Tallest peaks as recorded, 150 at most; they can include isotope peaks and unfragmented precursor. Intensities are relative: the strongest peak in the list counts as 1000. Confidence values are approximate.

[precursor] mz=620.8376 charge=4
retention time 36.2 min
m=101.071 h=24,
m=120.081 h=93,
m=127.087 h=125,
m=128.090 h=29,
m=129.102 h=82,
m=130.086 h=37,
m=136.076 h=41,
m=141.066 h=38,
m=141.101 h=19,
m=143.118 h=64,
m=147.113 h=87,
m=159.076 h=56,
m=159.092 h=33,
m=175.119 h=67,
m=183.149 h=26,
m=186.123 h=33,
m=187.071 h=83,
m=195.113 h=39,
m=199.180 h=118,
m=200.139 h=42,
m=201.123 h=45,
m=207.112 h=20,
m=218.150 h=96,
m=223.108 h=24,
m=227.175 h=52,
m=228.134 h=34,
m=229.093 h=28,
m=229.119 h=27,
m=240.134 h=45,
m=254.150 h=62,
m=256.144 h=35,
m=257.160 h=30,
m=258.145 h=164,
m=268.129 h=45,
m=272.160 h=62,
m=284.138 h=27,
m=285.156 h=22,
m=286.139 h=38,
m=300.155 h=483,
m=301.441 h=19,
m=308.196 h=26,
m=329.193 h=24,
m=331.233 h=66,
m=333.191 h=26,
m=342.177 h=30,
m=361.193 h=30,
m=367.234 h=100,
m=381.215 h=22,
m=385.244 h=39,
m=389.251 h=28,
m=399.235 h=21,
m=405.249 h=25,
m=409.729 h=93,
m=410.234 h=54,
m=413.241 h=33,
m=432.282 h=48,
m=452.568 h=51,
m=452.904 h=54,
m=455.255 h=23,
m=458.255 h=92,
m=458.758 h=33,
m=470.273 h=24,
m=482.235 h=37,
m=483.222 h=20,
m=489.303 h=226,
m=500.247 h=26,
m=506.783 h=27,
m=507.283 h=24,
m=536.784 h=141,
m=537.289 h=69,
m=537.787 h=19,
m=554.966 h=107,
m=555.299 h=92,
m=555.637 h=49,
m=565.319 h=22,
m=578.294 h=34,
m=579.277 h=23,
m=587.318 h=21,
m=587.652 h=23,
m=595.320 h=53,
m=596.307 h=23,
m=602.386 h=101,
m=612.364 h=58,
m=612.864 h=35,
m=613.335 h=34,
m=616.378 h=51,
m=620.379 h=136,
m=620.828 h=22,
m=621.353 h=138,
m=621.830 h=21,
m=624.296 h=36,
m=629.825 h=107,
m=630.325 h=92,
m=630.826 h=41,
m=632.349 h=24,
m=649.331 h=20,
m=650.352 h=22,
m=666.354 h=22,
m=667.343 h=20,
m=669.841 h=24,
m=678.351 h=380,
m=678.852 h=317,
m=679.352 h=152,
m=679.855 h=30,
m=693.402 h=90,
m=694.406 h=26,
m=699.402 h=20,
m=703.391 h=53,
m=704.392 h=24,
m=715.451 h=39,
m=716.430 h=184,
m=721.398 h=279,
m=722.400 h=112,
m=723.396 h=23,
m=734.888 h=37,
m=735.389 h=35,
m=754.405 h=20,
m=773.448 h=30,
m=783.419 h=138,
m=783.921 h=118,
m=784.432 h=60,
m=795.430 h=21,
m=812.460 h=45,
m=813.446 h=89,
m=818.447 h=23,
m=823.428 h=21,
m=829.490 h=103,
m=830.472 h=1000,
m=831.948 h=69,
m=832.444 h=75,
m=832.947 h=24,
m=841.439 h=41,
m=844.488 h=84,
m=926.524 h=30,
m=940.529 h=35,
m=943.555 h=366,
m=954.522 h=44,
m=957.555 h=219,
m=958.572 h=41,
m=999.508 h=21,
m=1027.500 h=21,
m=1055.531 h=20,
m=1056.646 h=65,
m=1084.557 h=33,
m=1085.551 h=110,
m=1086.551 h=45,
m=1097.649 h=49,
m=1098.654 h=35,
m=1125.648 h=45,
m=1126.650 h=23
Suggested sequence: ELRPPGAPPPLPWGASFQPRPGR (90%)
Modifications: none
Molecular formula: C115H174N34O28
Error: -1.0 ppm
Intensity explained: 36%
Bond coverage: 10 of 22
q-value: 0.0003
Species: Equus caballus
Precursor neutral mass: 2479.321 Da
Order taken from the database: E1-R3, P4-A7, G14-R20, P21-G22
Matched peaks:
  678.351 y12 2+
  678.852 y12 2+ M+1
  721.398 b7
  679.352 y12 2+ M+2
  536.784 y10 2+
  783.419 y14 2+
  783.921 y14 2+ M+1
  722.400 b7 M+1
  554.966 y15 3+
  629.825 y11 2+
  120.081 imm(F)
  409.729 b8 2+
  555.299 y15 3+ M+1
  630.325 y11 2+ M+1
  458.255 b9 2+
  693.402 a7
  832.444 y15 2+ M+1
  831.948 y15 2+
  537.289 y10 2+ M+1
  175.119 y1
  452.904 y12 3+ M+1
  410.234 b8 2+ M+1
  703.391 b7-H2O
  452.568 y12 3+
  555.637 y15 3+ M+2
  1097.649 a11
  1125.648 b11
  240.134 b4-NH3 2+
  630.826 y11 2+ M+2
  734.888 y13 2+
  735.389 y13 2+ M+1
  1098.654 a11 M+1
  458.758 b9 2+ M+1
  159.092 imm(W)
  679.855 y12 2+ M+3
  506.783 b10 2+
  694.406 a7 M+1
  308.196 int(PPL)
  405.249 int(PPPL)
  632.349 b6-H2O
  669.841 y12-NH3 2+
  507.283 b10 2+ M+1
  329.193 y3
  101.071 imm(Q)
  832.947 y15 2+ M+2
  704.392 b7-H2O M+1
  587.652 y16 3+ M+1
  1126.650 b11 M+1
  818.447 b8
  565.319 y5-NH3
  587.318 y16 3+
  399.235 b3
  823.428 y15-NH3 2+
  1055.531 y10-NH3
  537.787 y10 2+ M+2

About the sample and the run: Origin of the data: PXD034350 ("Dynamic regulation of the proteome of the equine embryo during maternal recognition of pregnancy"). In terms of species, the sample is from Equus caballus. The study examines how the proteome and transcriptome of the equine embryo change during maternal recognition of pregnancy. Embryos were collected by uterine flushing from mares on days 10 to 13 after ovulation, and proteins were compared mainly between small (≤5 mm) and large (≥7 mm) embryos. The sample: material: embryo (conceptus). Digestion protease: trypsin. Which instrument and fragmentation? Q Exactive HF and HCD.